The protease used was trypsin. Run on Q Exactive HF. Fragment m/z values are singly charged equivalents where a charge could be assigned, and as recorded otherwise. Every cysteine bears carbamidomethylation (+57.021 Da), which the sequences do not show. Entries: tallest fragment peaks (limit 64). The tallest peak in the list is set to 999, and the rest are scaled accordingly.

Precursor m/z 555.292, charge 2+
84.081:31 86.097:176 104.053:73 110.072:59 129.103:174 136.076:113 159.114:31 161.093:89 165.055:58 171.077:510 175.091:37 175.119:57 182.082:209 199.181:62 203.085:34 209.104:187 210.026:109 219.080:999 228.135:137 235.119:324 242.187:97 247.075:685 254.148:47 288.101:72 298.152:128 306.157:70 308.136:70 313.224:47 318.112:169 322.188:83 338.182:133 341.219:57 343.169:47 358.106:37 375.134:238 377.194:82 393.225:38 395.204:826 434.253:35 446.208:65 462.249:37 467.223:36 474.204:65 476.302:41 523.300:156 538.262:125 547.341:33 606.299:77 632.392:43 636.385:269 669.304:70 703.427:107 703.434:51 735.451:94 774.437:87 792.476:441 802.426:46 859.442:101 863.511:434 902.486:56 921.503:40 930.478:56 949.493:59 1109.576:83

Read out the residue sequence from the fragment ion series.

Given a precursor m/z of 555.292 and a charge of 2+, the neutral mass equals 1108.569 Da.

The y ladder begins at 19.018 (water plus a proton) and is read from the C-terminus:
y2 161.093: +142.075 = possibly A + A
y3 298.152: +137.059 = H
y4 395.204: +97.052 = P
y5 523.300: +128.096 = K
y6 636.385: +113.085 = L/I
y7 735.451: +99.066 = V
y8 792.476: +57.025 = G
y9 863.511: +71.035 = A
Difference between MH+ and the last y ion: 246.07 = perhaps D + M (order unknown)

From the N-terminus, the b series, with one proton (1.007) as its origin:
b2 247.075: +246.068 = perhaps D + M (order unknown)
b3 318.112: +71.037 = A
b4 375.134: +57.022 = G
b5 474.204: +99.070 = V
b(n) 949.493: +475.289 = an unresolved gap
Difference between MH+ less water and the last b ion: 142.07 = possibly A + A

From these steps alone: <246.068>AGVLKPH<142.075>. L stands for leucine or isoleucine, which have the same mass.

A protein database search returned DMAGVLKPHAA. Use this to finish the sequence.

Gap 246.068 -> DM (246.067)
Gap 142.075 -> AA (142.074)
Calculated mass 1108.570 Da; observed 1108.569 Da.

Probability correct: 99%
Ions assigned:
K-NH3 immonium: 84.08
L/I immonium: 86.10
M immonium: 104.05
H immonium: 110.07
y2: 161.09
int. MA-CO: 175.09
int. MA: 203.09
int. HA: 209.10
a2: 219.08
int. AGV: 228.14
int. PH: 235.12
int. LK: 242.19
b2: 247.08
y3: 298.15
int. PHA: 306.16
b3: 318.11
int. AGVL: 341.22
b4: 375.13
y4-H2O: 377.19
y4: 395.20
int. KPHA: 434.25
a5: 446.21
b5: 474.20
int. LKPH: 476.30
y5: 523.30
y6: 636.39
y7: 735.45
y8: 792.48
y9: 863.51
a9: 921.50
b9: 949.49
precursor: 1109.58